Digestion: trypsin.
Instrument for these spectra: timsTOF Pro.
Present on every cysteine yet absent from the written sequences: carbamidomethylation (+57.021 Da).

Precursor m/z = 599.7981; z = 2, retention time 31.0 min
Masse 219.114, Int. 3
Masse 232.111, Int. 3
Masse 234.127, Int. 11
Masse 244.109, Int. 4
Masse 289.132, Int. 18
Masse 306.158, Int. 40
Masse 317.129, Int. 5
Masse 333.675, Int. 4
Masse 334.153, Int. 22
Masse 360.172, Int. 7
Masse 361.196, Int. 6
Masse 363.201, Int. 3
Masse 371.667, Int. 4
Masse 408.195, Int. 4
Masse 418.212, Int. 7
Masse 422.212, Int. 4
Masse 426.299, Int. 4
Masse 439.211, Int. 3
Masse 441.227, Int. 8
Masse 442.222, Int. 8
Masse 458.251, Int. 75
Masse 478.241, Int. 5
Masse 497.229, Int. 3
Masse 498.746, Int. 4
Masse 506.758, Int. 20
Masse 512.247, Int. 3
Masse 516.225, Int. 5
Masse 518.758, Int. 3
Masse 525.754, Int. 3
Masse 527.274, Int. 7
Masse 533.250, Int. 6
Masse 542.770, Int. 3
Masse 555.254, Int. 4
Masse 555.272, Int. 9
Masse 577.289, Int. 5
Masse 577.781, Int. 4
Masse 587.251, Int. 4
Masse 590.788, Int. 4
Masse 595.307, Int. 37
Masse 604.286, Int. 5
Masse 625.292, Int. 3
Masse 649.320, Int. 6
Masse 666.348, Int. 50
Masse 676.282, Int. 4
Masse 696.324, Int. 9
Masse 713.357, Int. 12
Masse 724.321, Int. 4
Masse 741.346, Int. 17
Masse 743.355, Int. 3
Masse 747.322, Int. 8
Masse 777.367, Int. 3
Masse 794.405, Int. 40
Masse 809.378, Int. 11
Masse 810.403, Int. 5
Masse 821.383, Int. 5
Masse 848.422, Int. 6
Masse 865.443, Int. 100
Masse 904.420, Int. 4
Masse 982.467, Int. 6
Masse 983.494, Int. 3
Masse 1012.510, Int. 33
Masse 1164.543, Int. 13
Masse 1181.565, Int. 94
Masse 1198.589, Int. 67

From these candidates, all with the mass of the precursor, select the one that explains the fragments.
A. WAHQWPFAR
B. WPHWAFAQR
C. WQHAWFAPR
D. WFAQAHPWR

Candidate D: WFAQAHPWR.

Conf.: 99%
Explained peaks: 219.114: int FA, 306.158: a2, 333.675: y5(2+), 334.153: b2, 361.196: y2, 408.195: int AQAH, 441.227: y3-NH3, 458.251: y3, 506.758: y8(2+), 516.225: b4-NH3, 533.250: b4, 590.788: p-H2O(2+), 595.307: y4, 604.286: b5, 649.320: y5-NH3, 666.348: y5, 724.321: b6-NH3, 741.346: b6, 794.405: y6, 848.422: y7-NH3, 865.443: y7, 1012.510: y8, 1198.589: p